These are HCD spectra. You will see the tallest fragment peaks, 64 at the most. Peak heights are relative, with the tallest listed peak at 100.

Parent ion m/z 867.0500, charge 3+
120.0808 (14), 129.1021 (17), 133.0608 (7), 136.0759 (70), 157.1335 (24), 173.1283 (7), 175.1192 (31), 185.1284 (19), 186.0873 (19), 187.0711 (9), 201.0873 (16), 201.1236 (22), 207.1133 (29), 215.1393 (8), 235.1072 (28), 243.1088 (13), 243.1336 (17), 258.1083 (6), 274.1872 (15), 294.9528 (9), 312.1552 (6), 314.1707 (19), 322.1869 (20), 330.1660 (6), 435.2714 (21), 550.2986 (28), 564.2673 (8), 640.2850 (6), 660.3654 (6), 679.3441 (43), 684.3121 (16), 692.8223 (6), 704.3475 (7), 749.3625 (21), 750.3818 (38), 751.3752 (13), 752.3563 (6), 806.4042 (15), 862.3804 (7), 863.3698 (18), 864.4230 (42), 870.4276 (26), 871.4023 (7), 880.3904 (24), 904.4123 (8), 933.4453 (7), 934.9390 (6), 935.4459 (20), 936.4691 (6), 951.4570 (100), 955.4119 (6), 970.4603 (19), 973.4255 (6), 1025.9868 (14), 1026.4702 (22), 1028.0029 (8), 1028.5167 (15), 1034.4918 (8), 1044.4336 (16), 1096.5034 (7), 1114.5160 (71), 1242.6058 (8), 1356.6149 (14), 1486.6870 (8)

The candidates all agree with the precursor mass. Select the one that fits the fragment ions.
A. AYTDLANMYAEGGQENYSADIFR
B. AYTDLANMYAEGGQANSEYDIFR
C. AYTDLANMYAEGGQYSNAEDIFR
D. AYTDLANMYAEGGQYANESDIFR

AYTDLANMYAEGGQYSNAEDIFR, labeled C. The counts of b and y ions that match are 9 for A, 9 for B, 13 for C and 10 for D.

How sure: 0.99
Annotated peaks: 951.4570 [y8]; 1114.5160 [y9]; 136.0759 [imm. Y]; 679.3441 [y5]; 864.4230 [y7]; 750.3818 [y6]; 175.1192 [y1]; 207.1133 [a2]; 550.2986 [y4]; 235.1072 [b2]; 880.3904 [b8]; 157.1335 [int. LA-CO]; 435.2714 [y3]; 322.1869 [y2]; 186.0873 [int. AN]; 185.1284 [int. LA]; 863.3698 [b8-NH3]; 201.0873 [int. AE]; 120.0808 [imm. F]; 1356.6149 [y12]; 243.1088 [int. GGQ]; 187.0711 [int. EG]; 564.2673 [b5]; 1096.5034 [y9-H2O]; 862.3804 [b8-H2O]; 933.4453 [y8-H2O]; 330.1660 [int. TDL]; 258.1083 [int. AEG]; 312.1552 [int. TDL-H2O]